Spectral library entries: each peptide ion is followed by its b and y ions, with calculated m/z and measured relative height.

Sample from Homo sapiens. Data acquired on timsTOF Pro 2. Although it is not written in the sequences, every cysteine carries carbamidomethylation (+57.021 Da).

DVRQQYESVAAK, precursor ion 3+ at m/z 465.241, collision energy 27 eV
<919.427, 18> = b7
<790.384, 39> = b6
<767.393, 27> = y7
<627.321, 100> = b5
<604.330, 79> = y6
<590.309, 23> = y10(2+)
<553.267, 46> = b9(2+)
<503.733, 24> = b8(2+)
<499.262, 60> = b4
<475.287, 99> = y5
<388.255, 81> = y4
<371.204, 25> = b3
<289.187, 22> = y3
<218.150, 26> = y2

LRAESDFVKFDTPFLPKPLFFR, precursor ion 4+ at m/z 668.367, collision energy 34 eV
<1308.658, 36> = b11
<918.468, 26> = b8
<904.540, 60> = y7
<883.959, 26> = b15(2+)
<827.417, 69> = b14(2+)
<819.400, 15> = b7
<812.948, 53> = y13(2+)
<705.357, 12> = b12(2+)
<681.900, 12> = y11(2+)
<679.393, 100> = y5
<672.331, 79> = b6
<654.833, 26> = b11(2+)
<631.376, 12> = y10(2+)
<582.340, 58> = y4
<470.272, 36> = b4
<469.256, 17> = y3

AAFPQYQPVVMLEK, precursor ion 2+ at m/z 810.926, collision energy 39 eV
<1478.771, 47> = y12
<1331.703, 65> = y11
<1234.650, 62> = y10
<1106.591, 69> = y9
<1101.573, 51> = b10
<943.528, 53> = y8
<815.470, 51> = y7
<806.383, 15> = b7
<718.417, 62> = y6
<678.325, 31> = b6
<619.348, 28> = y5
<520.280, 74> = y4
<515.261, 14> = b5
<389.239, 38> = y3
<290.150, 100> = b3
<276.155, 32> = y2

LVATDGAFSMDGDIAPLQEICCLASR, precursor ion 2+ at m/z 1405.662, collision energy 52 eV
<1464.667, 18> = b15
<1393.630, 47> = b14
<1346.656, 100> = y11
<879.418, 20> = y7
<862.430, 40> = b9
<775.398, 82> = b8
<628.330, 76> = b7
<446.272, 85> = y4

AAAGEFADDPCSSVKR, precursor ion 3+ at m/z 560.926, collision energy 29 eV
<1281.589, 14> = y11
<1063.484, 27> = y9
<948.457, 34> = y8
<833.430, 26> = y7
<769.849, 30> = y14(2+)
<736.377, 40> = y6
<734.330, 12> = y13(2+)
<733.315, 49> = b8
<705.820, 54> = y12(2+)
<641.298, 100> = y11(2+)
<618.288, 74> = b7
<576.346, 31> = y5
<567.764, 66> = y10(2+)
<532.245, 49> = y9(2+)
<489.314, 60> = y4
<474.732, 70> = y8(2+)
<417.219, 69> = y7(2+)

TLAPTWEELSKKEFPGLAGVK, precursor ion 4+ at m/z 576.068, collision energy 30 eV
<917.509, 18> = y9
<909.493, 62> = y16(2+)
<799.398, 72> = b7
<788.466, 59> = y8
<687.411, 34> = y13(2+)
<641.398, 36> = y7
<630.869, 89> = y12(2+)
<544.345, 23> = y6
<523.306, 18> = y10(2+)
<374.240, 100> = y4

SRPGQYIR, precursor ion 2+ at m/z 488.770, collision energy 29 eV
<802.421, 9> = b7
<733.399, 100> = y6
<689.337, 59> = b6
<636.346, 11> = y5
<579.325, 33> = y4
<526.273, 60> = b5
<451.266, 9> = y3
<398.215, 11> = b4
<244.140, 27> = b2

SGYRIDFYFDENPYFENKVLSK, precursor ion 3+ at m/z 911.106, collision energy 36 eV
<1264.563, 40> = b10
<1249.587, 50> = b20(2+)
<1224.662, 64> = y10
<1193.045, 17> = b19(2+)
<1149.536, 17> = b9
<1127.609, 17> = y9
<1022.442, 36> = b16(2+)
<1020.491, 45> = y16(2+)
<1002.468, 41> = b8
<964.546, 86> = y8
<884.386, 19> = b14(2+)
<865.425, 19> = y14(2+)
<817.478, 53> = y7
<802.854, 38> = b13(2+)
<754.328, 45> = b12(2+)
<734.378, 41> = y12(2+)
<692.336, 17> = b6
<688.435, 19> = y6
<669.856, 38> = y11(2+)
<632.785, 100> = b10(2+)
<612.835, 95> = y10(2+)
<564.308, 66> = y9(2+)
<501.738, 41> = b8(2+)
<482.777, 19> = y8(2+)
<446.297, 50> = y4
<347.229, 19> = y3

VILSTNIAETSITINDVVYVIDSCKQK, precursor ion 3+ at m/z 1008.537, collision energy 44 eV
<1680.863, 30> = y14
<1567.778, 33> = y13
<1453.736, 14> = y12
<1406.226, 44> = y25(2+)
<1349.684, 32> = y24(2+)
<1306.168, 59> = y23(2+)
<1255.644, 51> = y22(2+)
<1242.694, 12> = b12
<1239.640, 65> = y10
<1198.623, 63> = y21(2+)
<1142.080, 65> = y20(2+)
<1140.572, 30> = y9
<1106.562, 79> = y19(2+)
<1042.578, 25> = b10
<1042.041, 30> = y18(2+)
<977.508, 60> = y8
<941.530, 27> = b9
<891.459, 14> = y15(2+)
<878.440, 31> = y7
<840.935, 28> = y14(2+)
<784.393, 44> = y13(2+)
<741.451, 31> = b7
<650.329, 12> = y5
<628.366, 57> = b6
<620.324, 32> = y10(2+)
<570.790, 14> = y9(2+)
<563.297, 14> = y4
<413.276, 100> = b4
<213.160, 70> = b2

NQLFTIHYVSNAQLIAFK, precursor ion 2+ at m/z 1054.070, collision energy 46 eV
<1516.754, 21> = b13
<1503.832, 50> = y13
<1390.748, 49> = y12
<1116.584, 21> = b9
<1017.515, 46> = b8
<991.557, 43> = y9
<854.452, 100> = b7
<790.482, 29> = y7
<719.445, 10> = y6
<717.393, 48> = b6
<591.386, 37> = y5
<503.261, 53> = b4
<478.302, 52> = y4
<365.218, 30> = y3
<356.193, 11> = b3
<294.181, 45> = y2

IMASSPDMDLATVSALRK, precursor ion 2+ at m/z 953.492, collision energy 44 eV
<1661.853, 19> = y16
<1590.816, 83> = y15
<1503.784, 50> = y14
<1416.752, 21> = y13
<1332.617, 23> = b13
<1319.699, 44> = y12
<1204.672, 67> = y11
<1073.631, 42> = y10
<958.604, 69> = y9
<948.380, 42> = b9
<845.520, 21> = y8
<774.483, 85> = y7
<702.313, 42> = b7
<673.436, 88> = y6
<574.367, 100> = y5
<490.233, 85> = b5
<487.335, 42> = y4
<416.298, 62> = y3
<316.169, 25> = b3

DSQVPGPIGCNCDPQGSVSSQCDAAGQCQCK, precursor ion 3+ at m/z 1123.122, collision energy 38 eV
<1626.665, 14> = y30(2+)
<1625.668, 31> = b15
<1499.567, 14> = y13
<1469.586, 32> = y27(2+)
<1400.557, 13> = b13
<1325.503, 36> = y11
<1287.480, 27> = y23(2+)
<1258.969, 53> = y22(2+)
<1178.954, 17> = y21(2+)
<1041.917, 30> = y19(2+)
<984.404, 66> = y18(2+)
<871.848, 13> = y16(2+)
<851.350, 45> = y7
<843.337, 56> = y15(2+)
<794.404, 57> = b8
<780.313, 62> = y6
<750.287, 68> = y13(2+)
<723.291, 18> = y5
<706.771, 30> = y12(2+)
<663.255, 82> = y11(2+)
<599.226, 51> = y10(2+)
<595.233, 43> = y4
<584.267, 14> = b6
<527.246, 55> = b5
<435.202, 55> = y3
<430.193, 81> = b4
<331.125, 100> = b3
<307.143, 34> = y2

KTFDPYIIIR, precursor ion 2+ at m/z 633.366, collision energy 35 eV
<1137.630, 17> = y9
<1036.583, 23> = y8
<889.514, 6> = y7
<774.487, 100> = y6
<677.434, 24> = y5
<589.298, 6> = b5
<514.371, 41> = y4
<492.245, 25> = b4
<401.287, 16> = y3
<377.218, 13> = b3
<288.203, 22> = y2
<230.150, 16> = b2